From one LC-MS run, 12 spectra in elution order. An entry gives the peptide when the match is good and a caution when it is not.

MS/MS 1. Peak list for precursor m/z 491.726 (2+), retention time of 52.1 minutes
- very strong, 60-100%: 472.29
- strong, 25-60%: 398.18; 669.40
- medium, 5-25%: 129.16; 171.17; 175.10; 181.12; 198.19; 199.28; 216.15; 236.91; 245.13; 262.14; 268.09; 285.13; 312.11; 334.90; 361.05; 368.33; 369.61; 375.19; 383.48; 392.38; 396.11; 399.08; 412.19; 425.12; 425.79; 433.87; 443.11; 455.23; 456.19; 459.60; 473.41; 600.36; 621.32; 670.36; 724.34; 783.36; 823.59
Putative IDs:
1) TNS[+79.9663]QPLSR [secure, 98%]
Elemental formula: C36H64N13O17P; Precursor neutral mass: 981.437 Da
Peak assignments: 472.29 is y4, 669.40 is y6-H3PO4, 216.15 is b2, 473.41 is y4 M+1, 392.38 is y7-H3PO4++, 375.19 is y3, 285.13 is b3-H3PO4, 600.36 is y5, 262.14 is y2, 236.91 is y4++, 198.19 is b2-H2O, 455.23 is y4-NH3, 670.36 is y6-H3PO4 M+1, 175.10 is y1, 245.13 is y2-NH3, 783.36 is y7-H3PO4

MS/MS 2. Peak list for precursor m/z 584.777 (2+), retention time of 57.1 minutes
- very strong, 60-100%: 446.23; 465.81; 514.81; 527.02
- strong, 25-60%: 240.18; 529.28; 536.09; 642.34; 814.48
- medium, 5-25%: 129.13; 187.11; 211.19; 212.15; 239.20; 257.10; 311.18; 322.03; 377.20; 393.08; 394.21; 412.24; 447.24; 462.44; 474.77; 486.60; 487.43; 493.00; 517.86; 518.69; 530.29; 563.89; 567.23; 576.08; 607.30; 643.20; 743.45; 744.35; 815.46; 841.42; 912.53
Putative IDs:
1) QQATLT[+79.9663]PSSR [secure, 99%]
Elemental formula: C44H78N15O20P; Precursor neutral mass: 1167.539 Da
Peak assignments: 446.23 is y4, 814.48 is y8-H3PO4, 529.28 is y5-H3PO4, 536.09 is precursor-H3PO4++, 240.18 is b2-NH3, 642.34 is y6-H3PO4, 311.18 is b3-NH3, 447.24 is y4 M+1, 239.20 is b2-H2O, 815.46 is y8-H3PO4 M+1, 743.45 is y7-H3PO4, 530.29 is y5-H3PO4 M+1, 412.24 is b4-NH3, 257.10 is b2, 912.53 is y8, 576.08 is precursor-H2O++, 643.20 is y6-H3PO4 M+1, 841.42 is y7

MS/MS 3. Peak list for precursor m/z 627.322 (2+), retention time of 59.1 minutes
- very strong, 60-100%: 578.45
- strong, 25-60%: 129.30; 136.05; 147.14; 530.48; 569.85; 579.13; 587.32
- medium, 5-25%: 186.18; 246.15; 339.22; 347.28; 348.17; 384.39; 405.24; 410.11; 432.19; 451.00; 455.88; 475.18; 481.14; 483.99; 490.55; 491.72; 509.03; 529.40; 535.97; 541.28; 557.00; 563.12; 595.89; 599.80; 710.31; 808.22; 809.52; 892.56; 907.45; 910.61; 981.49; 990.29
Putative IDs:
1) RIS[+79.9663]GGEAGVTVK [probable, 90%]
Elemental formula: C49H89N16O20P; Precursor neutral mass: 1252.629 Da
Peak assignments: 578.45 is precursor-H3PO4++, 147.14 is y1, 455.88 is b10-H3PO4++, 910.61 is b10-H3PO4, 809.52 is b9-H3PO4, 990.29 is b10-H2O, 246.15 is y2, 347.28 is y3, 808.22 is b8, 907.45 is b9, 710.31 is b8-H3PO4, 339.22 is b3-H3PO4

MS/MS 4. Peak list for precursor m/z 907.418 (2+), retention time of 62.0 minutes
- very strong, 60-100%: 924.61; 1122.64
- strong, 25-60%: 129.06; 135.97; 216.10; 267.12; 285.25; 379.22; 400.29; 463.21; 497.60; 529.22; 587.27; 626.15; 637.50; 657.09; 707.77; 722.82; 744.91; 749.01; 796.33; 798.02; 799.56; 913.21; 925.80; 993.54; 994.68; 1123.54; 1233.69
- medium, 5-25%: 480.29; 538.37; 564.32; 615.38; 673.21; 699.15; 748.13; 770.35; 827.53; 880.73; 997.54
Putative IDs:
1) NTSYQES[+79.9663]PGLQERPK [probable, 95%]
Elemental formula: C73H117N22O30P; Precursor neutral mass: 1812.821 Da
Peak assignments: 924.61 is y8, 1122.64 is y10-H3PO4, 135.97 is imm. Y, 993.54 is y9-H3PO4, 1123.54 is y10-H3PO4 M+1, 216.10 is b2, 529.22 is y4, 925.80 is y8 M+1, 400.29 is y3, 463.21 is y8++, 129.06 is y1-H2O, 657.09 is y5, 770.35 is y6, 827.53 is y7

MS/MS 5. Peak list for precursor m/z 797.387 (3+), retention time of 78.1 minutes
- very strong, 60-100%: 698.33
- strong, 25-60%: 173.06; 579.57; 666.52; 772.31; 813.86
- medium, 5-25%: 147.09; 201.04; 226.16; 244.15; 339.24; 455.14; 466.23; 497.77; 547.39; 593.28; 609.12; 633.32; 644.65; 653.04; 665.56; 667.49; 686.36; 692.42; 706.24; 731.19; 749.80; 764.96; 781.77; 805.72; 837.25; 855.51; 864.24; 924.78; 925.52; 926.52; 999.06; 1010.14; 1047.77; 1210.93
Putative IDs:
1) TVPPTAVNSTLNSTHGTETAS[+79.9663]PK [favoured, 65%]
2) TVPPTAVNSTLNSTHGTET[+79.9663]ASPK [outside chance, 15%]
3) TVPPTAVNSTLNSTHGT[+79.9663]ETASPK [outside chance, 5%]
Precursor neutral mass: 2389.139 Da
Peak assignments for the leading candidate: 698.33 is y20+++ or y21-H3PO4+++, 173.06 is a2, 813.86 is y16-H3PO4++, 666.52 is b7, 772.31 is y8-H3PO4, 244.15 is y2, 692.42 is b14++, 226.16 is y2-H2O, 667.49 is b7 M+1, 201.04 is b2, 805.72 is y15++, 147.09 is y1, 764.96 is precursor-H3PO4+++

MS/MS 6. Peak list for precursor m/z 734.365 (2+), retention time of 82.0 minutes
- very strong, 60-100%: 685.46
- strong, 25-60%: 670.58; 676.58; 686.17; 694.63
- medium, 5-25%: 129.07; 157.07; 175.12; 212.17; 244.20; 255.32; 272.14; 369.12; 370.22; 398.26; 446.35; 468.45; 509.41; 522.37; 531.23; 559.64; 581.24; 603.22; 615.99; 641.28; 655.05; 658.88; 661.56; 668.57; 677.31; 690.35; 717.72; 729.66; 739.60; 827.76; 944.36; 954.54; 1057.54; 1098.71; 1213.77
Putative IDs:
1) RSS[+79.9663]ITNPVFNPR [favoured, 70%]
2) RS[+79.9663]SITNPVFNPR [outside chance, 20%]
Precursor neutral mass: 1466.715 Da
Peak assignments for the leading candidate: 685.46 is precursor-H3PO4++, 369.12 is y3-NH3, 129.07 is a1, 729.66 is y6, 468.45 is b8++, 157.07 is y1-H2O, 244.20 is b2, 1057.54 is y9, 641.28 is b6-H3PO4, 1098.71 is b10-H3PO4, 944.36 is y8, 272.14 is y2, 1213.77 is y11-H3PO4, 175.12 is y1

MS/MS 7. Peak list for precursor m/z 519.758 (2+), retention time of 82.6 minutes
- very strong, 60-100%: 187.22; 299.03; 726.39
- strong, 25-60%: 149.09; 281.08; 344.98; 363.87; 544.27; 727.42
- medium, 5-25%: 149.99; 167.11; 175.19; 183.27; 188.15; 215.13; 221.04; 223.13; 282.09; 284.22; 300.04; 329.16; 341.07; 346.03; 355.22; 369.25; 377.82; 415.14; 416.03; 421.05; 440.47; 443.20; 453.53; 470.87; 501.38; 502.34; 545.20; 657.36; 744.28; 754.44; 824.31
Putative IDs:
1) TLS[+79.9663]LTNGPR [probable, 95%]
Elemental formula: C40H72N13O17P; Precursor neutral mass: 1037.501 Da
Peak assignments: 187.22 is a2, 726.39 is y7-H3PO4, 544.27 is y5, 727.42 is y7-H3PO4 M+1, 363.87 is y7-H3PO4++, 657.36 is y6, 215.13 is b2, 284.22 is b3-H3PO4, 443.20 is y4, 824.31 is y7, 175.19 is y1, 545.20 is y5 M+1, 329.16 is y3

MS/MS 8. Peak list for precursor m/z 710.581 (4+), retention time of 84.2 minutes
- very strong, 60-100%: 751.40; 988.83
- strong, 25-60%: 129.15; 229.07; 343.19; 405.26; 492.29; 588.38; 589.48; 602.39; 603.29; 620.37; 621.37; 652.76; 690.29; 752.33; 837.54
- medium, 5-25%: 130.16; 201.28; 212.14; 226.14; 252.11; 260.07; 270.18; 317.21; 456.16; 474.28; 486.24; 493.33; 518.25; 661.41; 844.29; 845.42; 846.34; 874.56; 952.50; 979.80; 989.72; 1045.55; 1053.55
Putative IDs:
1) NNNITDSKKDPNEEFNDIMQSSGNK [probable, 90%]
Elemental formula: C115H183N35O47S; Precursor neutral mass: 2838.295 Da
Peak assignments: 751.40 is y7, 988.83 is b17++, 492.29 is y5, 620.37 is y6, 752.33 is y7 M+1, 343.19 is b3, 603.29 is y6-NH3, 129.15 is y1-H2O, 229.07 is b2, 405.26 is y4, 621.37 is y6 M+1, 456.16 is b4, 493.33 is y5 M+1, 474.28 is y5-H2O, 212.14 is b2-NH3

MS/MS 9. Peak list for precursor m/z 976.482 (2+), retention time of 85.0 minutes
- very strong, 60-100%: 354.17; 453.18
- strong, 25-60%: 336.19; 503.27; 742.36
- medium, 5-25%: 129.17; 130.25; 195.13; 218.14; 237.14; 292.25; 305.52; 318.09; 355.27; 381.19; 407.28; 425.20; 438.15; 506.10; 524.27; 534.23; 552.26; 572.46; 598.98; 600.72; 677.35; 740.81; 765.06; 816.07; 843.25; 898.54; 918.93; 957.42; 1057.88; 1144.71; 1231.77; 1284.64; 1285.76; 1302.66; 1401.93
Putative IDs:
1) ESHVVASSTLTGIS[+79.9663]PTSAK [probable, 95%]
Elemental formula: C79H135N22O33P; Precursor neutral mass: 1950.949 Da
Peak assignments: 354.17 is b3, 453.18 is b4, 336.19 is b3-H2O, 503.27 is y5, 742.36 is y8-H3PO4, 355.27 is b3 M+1, 1401.93 is y15-H3PO4, 1302.66 is y14-H3PO4, 843.25 is y9-H3PO4, 1144.71 is y12-H3PO4, 425.20 is a4, 572.46 is y6-H3PO4, 1231.77 is y13-H3PO4, 524.27 is a5, 129.17 is y1-H2O, 552.26 is b5, 534.23 is b5-H2O, 218.14 is y2, 898.54 is b9

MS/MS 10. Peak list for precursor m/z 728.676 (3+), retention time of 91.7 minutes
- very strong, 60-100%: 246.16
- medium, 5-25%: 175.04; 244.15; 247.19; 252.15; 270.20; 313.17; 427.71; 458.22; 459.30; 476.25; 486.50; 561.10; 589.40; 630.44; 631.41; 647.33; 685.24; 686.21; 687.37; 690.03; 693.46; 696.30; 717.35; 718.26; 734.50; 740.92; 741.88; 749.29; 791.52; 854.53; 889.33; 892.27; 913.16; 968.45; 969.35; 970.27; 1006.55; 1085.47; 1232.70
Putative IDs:
1) RSS[+79.9663]YISDTLINHQMPDAR [favoured, 80%]
2) RS[+79.9663]SYISDTLINHQMPDAR [outside chance, 15%]
Precursor neutral mass: 2183.006 Da
Peak assignments for the leading candidate: 246.16 is y2, 717.35 is y6, 749.29 is y13++ or b13-H3PO4++, 968.45 is y8, 696.30 is precursor-H3PO4+++, 854.53 is y7, 175.04 is y1, 476.25 is b4-H3PO4, 1085.47 is b9-H2O, 313.17 is b3-H3PO4, 458.22 is y4, 1232.70 is b11-H3PO4, 969.35 is y8 M+1, 718.26 is y6 M+1, 244.15 is b2, 427.71 is y7++, 889.33 is b7, 734.50 is b12++

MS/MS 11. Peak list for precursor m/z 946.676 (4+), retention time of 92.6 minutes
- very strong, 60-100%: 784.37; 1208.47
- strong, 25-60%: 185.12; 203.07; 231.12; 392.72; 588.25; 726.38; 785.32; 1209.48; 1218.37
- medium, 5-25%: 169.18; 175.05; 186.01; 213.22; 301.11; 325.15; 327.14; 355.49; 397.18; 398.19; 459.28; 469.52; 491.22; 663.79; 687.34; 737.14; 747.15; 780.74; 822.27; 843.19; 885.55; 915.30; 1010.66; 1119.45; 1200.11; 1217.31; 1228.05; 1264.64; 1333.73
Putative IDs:
1) TETT[+79.9663]PDNVGQDIPVNAHSVHEEC[+57.0215]SSNTPVEINGR [uncertain, 55%]
2) TET[+79.9663]TPDNVGQDIPVNAHSVHEEC[+57.0215]SSNTPVEINGR [outside chance, 10%]
3) TETTPDNVGQDIPVNAHS[+79.9663]VHEEC[+57.0215]SSNTPVEINGR [outside chance, 10%]
Precursor neutral mass: 3782.675 Da
Peak assignments for the leading candidate: 784.37 is y7, 231.12 is b2, 588.25 is y5, 392.72 is y7++, 203.07 is a2, 785.32 is y7 M+1, 885.55 is y8, 1119.45 is y20++, 687.34 is y6, 1217.31 is y22++ or b22-H2O++, 822.27 is b7-NH3, 1264.64 is y23-H2O++, 1333.73 is y12, 459.28 is y4, 175.05 is y1

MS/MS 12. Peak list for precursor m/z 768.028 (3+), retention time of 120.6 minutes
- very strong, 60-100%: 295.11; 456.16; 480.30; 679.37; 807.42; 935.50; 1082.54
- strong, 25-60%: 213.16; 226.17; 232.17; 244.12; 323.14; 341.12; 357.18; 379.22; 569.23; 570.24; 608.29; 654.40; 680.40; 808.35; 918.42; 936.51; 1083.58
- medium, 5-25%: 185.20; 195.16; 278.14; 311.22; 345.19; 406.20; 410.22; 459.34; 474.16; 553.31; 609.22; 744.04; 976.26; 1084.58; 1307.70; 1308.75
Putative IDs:
1) ETQDLLQS[+79.9663]PQFQQAQTFGR [secure, 98%]
Elemental formula: C96H149N28O36P; Precursor neutral mass: 2301.062 Da
Peak assignments: 807.42 is y7, 679.37 is y6, 456.16 is b4-H2O, 480.30 is y4, 935.50 is y8, 1082.54 is y9, 608.29 is y5, 1083.58 is y9 M+1, 808.35 is y7 M+1, 232.17 is y2, 680.40 is y6 M+1, 936.51 is y8 M+1, 341.12 is b3-H2O, 918.42 is y8-NH3, 570.24 is b5-NH3, 379.22 is y3, 569.23 is b5-H2O, 213.16 is b2-H2O, 654.40 is y11++, 1307.70 is y11, 1308.75 is y11 M+1, 474.16 is b4, 609.22 is y5 M+1

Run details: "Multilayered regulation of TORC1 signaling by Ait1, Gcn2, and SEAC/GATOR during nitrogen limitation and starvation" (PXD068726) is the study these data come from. The material is from Saccharomyces cerevisiae. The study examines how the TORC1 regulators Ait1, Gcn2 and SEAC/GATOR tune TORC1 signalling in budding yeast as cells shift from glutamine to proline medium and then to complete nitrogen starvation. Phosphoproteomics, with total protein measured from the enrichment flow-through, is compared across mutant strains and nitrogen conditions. The digest was prepared with trypsin. Which instrument? Orbitrap Fusion Lumos. Expect fragment mass errors of up to 0.5 m/z.